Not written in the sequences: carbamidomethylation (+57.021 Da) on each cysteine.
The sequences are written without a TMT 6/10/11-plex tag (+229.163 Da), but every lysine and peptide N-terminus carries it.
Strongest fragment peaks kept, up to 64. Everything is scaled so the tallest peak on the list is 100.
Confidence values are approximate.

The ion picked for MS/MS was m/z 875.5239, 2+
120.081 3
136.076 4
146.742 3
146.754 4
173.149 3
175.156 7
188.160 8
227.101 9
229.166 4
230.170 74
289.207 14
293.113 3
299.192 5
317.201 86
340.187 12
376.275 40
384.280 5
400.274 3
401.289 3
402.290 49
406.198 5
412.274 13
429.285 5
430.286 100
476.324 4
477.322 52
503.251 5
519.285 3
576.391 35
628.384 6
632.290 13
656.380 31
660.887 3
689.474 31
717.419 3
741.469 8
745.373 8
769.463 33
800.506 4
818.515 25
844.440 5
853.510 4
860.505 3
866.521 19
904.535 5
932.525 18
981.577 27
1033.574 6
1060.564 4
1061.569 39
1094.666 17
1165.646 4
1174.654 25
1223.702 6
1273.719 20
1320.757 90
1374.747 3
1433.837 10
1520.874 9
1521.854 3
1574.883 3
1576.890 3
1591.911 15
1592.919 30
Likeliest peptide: SLPELYEIVTK
Posterior probability: 99%
Chemical formula: C76[13C]8H138N14[15N]2O23; Calculated monoisotopic mass: 1749.0330 Da; Error: +0.2 ppm; Matched intensity: 87%; Backbone bonds with an ion: 10 of 10; Measured neutral mass: 1749.033 Da
Labelled peaks: b2+ (430.286); y9+ (1320.757); b1+ (317.201); whole tag (230.170); y2+ (477.322); a2+ (402.290); y1+ (376.275); b7+ (1061.569); y3+ (576.391); b5+ (769.463); b4+ (656.380); y4+ (689.474); y6+ (981.577); y5+ (818.515); b8+ (1174.654); b9+ (1273.719); precursor-H2O++ (866.521); b6+ (932.525); y7+ (1094.666); a1+ (289.207); int PELYE (632.290); b2-H2O+ (412.274); int LPE (340.187); y10+ (1433.837); int PE (227.101); int PELYEI (745.373); a5+ (741.469); y8+ (1223.702); a7+ (1033.574); a4+ (628.384); int ELY (406.198); int PELY (503.251); a6+ (904.535); Y immonium (136.076); y5-H2O+ (800.506); int YE (293.113); y9++ (660.887); y10++ (717.419)

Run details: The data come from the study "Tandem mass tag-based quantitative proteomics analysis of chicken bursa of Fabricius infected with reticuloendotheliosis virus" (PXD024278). The sample derives from Gallus gallus. Experimental condition: strain: specific-pathogen-free chicken; material: bursa of Fabricius; fraction: 5. Protein cleavage by trypsin. MS2 spectra: HCD, acquired on Q Exactive Plus.